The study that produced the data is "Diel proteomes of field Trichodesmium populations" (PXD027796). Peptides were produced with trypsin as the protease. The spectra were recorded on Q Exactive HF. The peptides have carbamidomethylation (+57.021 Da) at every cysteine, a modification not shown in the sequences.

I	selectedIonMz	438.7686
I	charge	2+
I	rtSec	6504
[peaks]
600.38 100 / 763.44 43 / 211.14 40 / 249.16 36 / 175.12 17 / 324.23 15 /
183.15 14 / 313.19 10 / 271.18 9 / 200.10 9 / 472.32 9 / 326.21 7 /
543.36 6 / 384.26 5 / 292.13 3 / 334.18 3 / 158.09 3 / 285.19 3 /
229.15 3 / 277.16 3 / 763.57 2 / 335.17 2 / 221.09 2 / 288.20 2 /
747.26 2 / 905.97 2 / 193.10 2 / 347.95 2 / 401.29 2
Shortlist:
  IYGAALIR, 0.99
Modified residues: none | Formula: C41H69N11O10 | Precursor error: -0.3 ppm | Bonds covered: 7 of 7 | Neutral mass: 875.523 Da | Residues whose order the peaks leave open: none
Peaks accounted for:
y6: 600.38
y7: 763.44
a2: 249.16
y1: 175.12
internal GAAL: 313.19
y2-NH3: 271.18
internal GAA: 200.10
y4: 472.32
y5: 543.36
y3-NH3: 384.26
internal YGA: 292.13
b3: 334.18
y1-NH3: 158.09
b2: 277.16
internal YG: 221.09
y2: 288.20
internal YG-CO: 193.10
y3: 401.29